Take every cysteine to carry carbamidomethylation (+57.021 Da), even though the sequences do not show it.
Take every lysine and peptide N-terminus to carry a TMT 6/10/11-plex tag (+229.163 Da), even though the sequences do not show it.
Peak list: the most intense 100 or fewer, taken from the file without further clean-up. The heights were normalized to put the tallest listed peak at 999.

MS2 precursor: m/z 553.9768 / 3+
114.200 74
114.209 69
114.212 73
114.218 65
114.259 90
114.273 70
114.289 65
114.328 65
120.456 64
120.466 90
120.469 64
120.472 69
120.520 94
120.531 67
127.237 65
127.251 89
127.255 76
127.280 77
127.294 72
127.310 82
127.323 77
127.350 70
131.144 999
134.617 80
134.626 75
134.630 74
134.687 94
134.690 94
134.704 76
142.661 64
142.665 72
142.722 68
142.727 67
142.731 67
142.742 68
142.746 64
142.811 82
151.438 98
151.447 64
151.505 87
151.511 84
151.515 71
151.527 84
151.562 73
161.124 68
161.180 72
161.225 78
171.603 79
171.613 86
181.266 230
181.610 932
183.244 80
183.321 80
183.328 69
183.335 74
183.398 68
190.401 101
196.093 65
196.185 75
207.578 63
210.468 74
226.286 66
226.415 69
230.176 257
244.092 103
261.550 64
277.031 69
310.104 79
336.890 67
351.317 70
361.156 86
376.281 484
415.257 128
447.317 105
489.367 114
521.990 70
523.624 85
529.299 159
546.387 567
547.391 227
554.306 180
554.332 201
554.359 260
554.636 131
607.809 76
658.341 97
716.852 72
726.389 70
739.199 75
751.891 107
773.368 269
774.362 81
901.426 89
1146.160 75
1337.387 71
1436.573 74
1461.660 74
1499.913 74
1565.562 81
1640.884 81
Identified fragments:
ion	m/z
tag reporter	131.144
y1	376.281
b2	415.257
y2	489.367
b3	529.299
y3	546.387
y3 isotope	547.391
b4	658.341
b5	773.368
b6	901.426
Peptide: GQNEDQNVGIK - secure, 99%
Modifications: only the fixed ones; Formula: C64[13C]8H120N18[15N]2O24; Theoretical neutral mass: 1658.8993 Da; Error: +5.6 ppm; Explained intensity: 27%; Bond coverage: 8 of 10; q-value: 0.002; Protein's organism: Escherichia coli; Neutral mass: 1658.909 Da

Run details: The sample was prepared from Escherichia coli. The sample: strain: DH5-alpha; material: cell lysate digest; medium: LB broth. The digestion used trypsin. Fragmentation was carried out by HCD, with Orbitrap Fusion as the instrument.